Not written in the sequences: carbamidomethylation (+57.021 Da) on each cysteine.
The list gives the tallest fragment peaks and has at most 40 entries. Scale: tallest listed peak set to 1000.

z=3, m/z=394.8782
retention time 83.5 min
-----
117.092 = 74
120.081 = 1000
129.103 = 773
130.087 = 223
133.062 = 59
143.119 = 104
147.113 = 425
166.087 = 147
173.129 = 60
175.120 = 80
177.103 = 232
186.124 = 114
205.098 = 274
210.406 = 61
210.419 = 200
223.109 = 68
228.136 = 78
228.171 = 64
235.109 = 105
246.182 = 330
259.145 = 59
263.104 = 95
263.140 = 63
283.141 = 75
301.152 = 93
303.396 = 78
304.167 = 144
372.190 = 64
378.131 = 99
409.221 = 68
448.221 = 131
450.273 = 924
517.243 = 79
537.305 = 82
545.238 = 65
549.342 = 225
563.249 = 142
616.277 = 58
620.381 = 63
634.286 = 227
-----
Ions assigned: immonium F 120.081; y1-H2O 129.103; y1-NH3 130.087; y1 147.113; internal GF-CO 177.103; b2 186.124; internal GF 205.098; internal AVG 228.136; y2-H2O 228.171; internal DF-CO 235.109; y2 246.182; internal DF 263.104; b3-H2O 283.141; b3 301.152; internal VGF 304.167; internal DFD 378.131; b4 448.221; y4 450.273; b5-H2O 545.238; y5 549.342; b5 563.249; b6-H2O 616.277; y6 620.381; b6 634.286
Proposed peptide: GKDFDAVGFVK [99%]
Elemental formula: C55H83N13O16 | Bond coverage: 8 of 10 | From protein: ADP,ATP carrier protein (sesB, Q26365) | Residues: 15-25 | Taxon: Drosophila melanogaster | Neutral mass: 1181.613 Da | Peptide ends: one end was not made by the enzyme | Residues the ladder does not order: G1-K2, G8-F9

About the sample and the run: Sample from Drosophila melanogaster. Protease: trypsin. How were the ions fragmented? By HCD.